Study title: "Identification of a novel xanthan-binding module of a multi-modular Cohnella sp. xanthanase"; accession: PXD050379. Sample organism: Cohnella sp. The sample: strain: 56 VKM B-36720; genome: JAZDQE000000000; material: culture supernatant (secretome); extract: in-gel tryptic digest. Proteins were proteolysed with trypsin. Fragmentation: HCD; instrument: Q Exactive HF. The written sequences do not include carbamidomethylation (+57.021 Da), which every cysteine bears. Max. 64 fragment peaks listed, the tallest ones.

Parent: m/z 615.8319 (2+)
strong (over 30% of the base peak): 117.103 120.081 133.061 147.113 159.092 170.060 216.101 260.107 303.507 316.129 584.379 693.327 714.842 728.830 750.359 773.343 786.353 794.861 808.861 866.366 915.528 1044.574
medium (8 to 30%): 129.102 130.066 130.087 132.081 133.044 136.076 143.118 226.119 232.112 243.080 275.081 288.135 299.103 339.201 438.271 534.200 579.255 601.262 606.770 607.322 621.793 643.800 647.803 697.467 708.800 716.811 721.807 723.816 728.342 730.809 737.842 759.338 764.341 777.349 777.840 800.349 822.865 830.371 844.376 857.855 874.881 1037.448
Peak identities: 147.11 y1 +K, 584.38 y5, 697.47 y6 +L, 915.53 y7 +W(+31.99), 1044.57 y8 +E, 316.13 b2 +WE, 534.20 b3 +W(+31.99), 129.10 y1-H2O, 130.09 y1-NH3, 288.14 a2, 607.32 precursor-NH3^2, 339.20 int LPQ, 438.27 int PQLV, 159.09 imm W
Potential peptides:
- WEW(+31.99)LPQLVK (prob. 90%)
Chemical formula: C60H87N13O15
Calculated mass: 1229.6445 Da
Error: +3.9 ppm
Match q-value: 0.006
Precursor neutral mass: 1229.649 Da
Order not fixed by the main ion series: P5-V8